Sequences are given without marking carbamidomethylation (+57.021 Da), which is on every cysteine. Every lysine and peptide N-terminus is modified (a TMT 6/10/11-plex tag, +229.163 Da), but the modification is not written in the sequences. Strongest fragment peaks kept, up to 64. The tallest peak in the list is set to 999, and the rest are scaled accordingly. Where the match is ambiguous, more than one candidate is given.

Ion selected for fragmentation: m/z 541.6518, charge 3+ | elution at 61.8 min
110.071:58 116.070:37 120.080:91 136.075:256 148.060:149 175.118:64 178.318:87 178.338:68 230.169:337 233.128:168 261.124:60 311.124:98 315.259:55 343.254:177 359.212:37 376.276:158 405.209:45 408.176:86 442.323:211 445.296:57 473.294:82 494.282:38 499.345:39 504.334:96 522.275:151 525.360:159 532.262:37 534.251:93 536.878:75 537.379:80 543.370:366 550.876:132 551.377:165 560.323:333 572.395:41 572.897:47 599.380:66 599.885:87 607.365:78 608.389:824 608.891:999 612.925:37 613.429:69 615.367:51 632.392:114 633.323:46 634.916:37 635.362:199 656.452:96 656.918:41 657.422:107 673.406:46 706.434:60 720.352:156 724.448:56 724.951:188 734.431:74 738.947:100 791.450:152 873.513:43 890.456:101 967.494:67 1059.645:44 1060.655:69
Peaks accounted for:
  148.06 y1 +E
  311.12 y2 +Y
  408.18 y3 +P
  967.49 y6 +SKD
  343.25 b1 +L
  442.32 b2 +V
  543.37 b3 +T
  656.45 b4 +I
  550.88 b6^2 +SK
  608.39 b7^2 +D
  656.92 b8^2 +P
  525.36 b3-H2O
  599.38 b7-H2O^2
  315.26 a1
  560.32 internal SKD
  673.41 internal ISKD
  136.08 imm. Y
  230.17 cleaved tag
  551.38 b6^2 iso1
  599.89 b7-H2O^2 iso1
  608.89 b7^2 iso1
Leading candidate: LVTISKDPYE
Chance of being right: 0.99
Modified residues: only the fixed ones | Molecular formula: C69[13C]8H125N13[15N]2O22 | Calculated mass: 1621.9333 Da | Error: +0.2 ppm | Cleavages seen: 8 of 9 | Protein: UDP-glucose 6-dehydrogenase (UGDH, O60701) | Position in protein: 394-403 | Species: Homo sapiens | Peptide ends: one end was not made by the enzyme | Residues the ladder does not order: S5-K6

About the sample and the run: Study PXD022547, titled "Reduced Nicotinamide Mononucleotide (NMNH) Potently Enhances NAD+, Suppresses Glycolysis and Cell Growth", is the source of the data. Sample species: Homo sapiens. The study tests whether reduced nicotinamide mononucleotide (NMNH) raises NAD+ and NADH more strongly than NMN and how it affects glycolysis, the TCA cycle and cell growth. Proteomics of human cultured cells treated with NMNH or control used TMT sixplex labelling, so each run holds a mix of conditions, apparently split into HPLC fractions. Sample details: material: cultured cells. The proteins were cleaved with trypsin. Instrument: Orbitrap Fusion Lumos; fragmentation: HCD.